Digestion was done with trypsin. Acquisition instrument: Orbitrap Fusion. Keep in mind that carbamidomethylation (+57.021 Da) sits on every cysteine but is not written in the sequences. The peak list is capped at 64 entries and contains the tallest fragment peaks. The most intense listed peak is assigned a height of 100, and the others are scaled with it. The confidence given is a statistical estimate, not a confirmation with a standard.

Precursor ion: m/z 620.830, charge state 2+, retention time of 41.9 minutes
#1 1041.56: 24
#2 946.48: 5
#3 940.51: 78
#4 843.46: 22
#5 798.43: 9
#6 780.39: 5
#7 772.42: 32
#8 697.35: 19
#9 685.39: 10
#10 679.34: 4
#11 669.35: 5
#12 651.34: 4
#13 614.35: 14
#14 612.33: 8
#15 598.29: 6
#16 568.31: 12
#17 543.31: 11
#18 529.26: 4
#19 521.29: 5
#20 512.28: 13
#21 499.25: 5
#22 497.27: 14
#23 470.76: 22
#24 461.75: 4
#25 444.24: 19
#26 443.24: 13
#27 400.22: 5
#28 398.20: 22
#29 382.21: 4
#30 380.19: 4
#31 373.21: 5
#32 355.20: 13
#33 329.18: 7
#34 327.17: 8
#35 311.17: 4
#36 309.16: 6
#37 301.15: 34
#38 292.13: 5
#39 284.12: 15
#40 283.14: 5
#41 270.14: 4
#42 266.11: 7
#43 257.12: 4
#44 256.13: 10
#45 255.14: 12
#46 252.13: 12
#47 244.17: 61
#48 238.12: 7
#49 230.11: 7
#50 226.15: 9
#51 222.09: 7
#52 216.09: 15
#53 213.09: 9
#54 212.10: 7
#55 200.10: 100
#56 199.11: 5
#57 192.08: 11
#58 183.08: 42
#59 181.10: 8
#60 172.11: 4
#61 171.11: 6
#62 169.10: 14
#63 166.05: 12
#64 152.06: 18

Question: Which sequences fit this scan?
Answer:
1) AQTPASAAVAEPK: 0.99

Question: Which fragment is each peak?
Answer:
- 244.17: y2 +PK
- 373.21: y3 +E
- 444.24: y4 +A
- 543.31: y5 +V
- 614.35: y6 +A
- 685.39: y7 +A
- 772.42: y8 +S
- 843.46: y9 +A
- 940.51: y10 +P
- 470.76: y10²⁺
- 1041.56: y11 +T
- 200.10: b2 +AQ
- 301.15: b3 +T
- 398.20: b4 +P
- 226.15: y2-H2O
- 355.20: y3-H2O
- 461.75: y10-H2O²⁺
- 512.28: y11-H2O²⁺
- 183.08: b2-NH3
- 283.14: b3-H2O
- 284.12: b3-NH3
- 380.19: b4-H2O
- 780.39: b9-NH3
- 172.11: a2
- 169.10: int PA
- 171.11: int AV
- 181.10: int TP-H2O
- 199.11: int TP
- 212.10: int QT-H2O
- 230.11: int QT
- 238.12: int PAS-H2O
- 252.13: int TPA-H2O
- 256.13: int PAS
- 270.14: int TPA
- 309.16: int QTP-H2O
- 327.17: int QTP
- 329.18: int SAAV
- 497.27: int PASAAV

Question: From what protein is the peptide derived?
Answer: ExoV domain protein (SPO2019, Q5LRV4, Ruegeria pomeroyi), residues 266 to 278.

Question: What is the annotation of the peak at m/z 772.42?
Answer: The peak at m/z 772.42 is y8: the last 8 residues (SAAVAEPK), charge 1+.